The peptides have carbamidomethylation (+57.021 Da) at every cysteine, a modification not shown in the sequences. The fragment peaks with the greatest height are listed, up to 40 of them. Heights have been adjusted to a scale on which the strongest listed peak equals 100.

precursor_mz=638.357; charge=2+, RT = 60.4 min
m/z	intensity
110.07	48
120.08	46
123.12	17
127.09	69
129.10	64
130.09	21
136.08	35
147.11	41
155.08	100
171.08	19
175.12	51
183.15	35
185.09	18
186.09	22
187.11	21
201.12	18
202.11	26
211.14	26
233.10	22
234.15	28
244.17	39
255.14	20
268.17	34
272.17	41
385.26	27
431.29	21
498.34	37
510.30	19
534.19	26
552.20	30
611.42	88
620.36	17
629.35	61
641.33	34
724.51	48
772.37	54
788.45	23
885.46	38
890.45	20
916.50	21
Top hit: [Acetyl]-EQDHIIIIPR, 0.70; something unlisted, 0.30
Precursor neutral mass: 1274.699 Da
What each peak is:
110.07: H immonium
175.12: y1
255.14: y2-NH3
272.17: y2
385.26: y3
431.29: y7 2+
498.34: y4
534.19: b4-H2O
552.20: b4
611.42: y5
629.35: parent-H2O 2+
724.51: y6

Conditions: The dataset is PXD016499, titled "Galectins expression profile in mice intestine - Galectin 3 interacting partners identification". Species sampled: Mus musculus. Conditions of this sample: strain: C57BL/6; material: jejunum enterocytes. enzyme=trypsin. Frag. method: HCD.